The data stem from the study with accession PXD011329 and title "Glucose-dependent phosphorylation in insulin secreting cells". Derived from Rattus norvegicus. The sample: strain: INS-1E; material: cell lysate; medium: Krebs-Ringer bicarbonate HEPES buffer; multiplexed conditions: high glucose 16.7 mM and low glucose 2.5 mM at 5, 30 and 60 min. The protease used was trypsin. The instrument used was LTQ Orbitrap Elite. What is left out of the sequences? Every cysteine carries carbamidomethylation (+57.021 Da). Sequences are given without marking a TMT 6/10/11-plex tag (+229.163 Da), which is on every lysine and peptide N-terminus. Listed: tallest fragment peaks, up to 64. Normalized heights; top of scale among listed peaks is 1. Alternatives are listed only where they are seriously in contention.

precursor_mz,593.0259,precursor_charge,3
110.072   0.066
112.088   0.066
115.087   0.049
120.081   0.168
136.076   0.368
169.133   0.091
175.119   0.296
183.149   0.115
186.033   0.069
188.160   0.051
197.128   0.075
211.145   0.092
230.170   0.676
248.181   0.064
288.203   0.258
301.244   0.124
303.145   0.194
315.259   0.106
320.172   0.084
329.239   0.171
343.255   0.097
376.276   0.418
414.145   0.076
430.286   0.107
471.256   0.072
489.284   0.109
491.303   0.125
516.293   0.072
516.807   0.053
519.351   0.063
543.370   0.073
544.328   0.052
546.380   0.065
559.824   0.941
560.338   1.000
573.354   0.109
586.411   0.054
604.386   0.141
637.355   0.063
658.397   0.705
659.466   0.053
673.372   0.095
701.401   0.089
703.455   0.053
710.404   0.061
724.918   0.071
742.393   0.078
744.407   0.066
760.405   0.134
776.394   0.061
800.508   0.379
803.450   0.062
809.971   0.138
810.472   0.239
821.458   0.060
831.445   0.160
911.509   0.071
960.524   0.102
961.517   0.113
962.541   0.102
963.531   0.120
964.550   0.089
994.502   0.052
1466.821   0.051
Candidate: VTLDYRPVIDK, firm
PTMs: only the fixed ones; Molecular formula: C76[13C]8H139N17[15N]2O22; Monoisotopic mass: 1776.0551 Da; Precursor mass error: +0.4 ppm; Bond coverage: 10 of 10; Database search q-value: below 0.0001; From protein: Succinate dehydrogenase [ubiquinone] flavoprotein subunit, mitochondrial (Sdha, Q920L2); Protein positions: 629-639; Taxon: Rattus norvegicus
Assigned peaks:
112.088: imm. R-NH3
136.076: imm. Y
169.133: internal PV-CO
197.128: internal PV
230.170: tag ion
301.244: a1
320.172: internal YR
329.239: b1
376.276: y1
430.286: b2
489.284: b6++
491.303: y2
516.293: internal YRPV
543.370: b3
560.338: y7++
604.386: y3
658.397: b4
701.401: b10++
703.455: y4
724.918: y10++
800.508: y5
803.450: b5-H2O
821.458: b5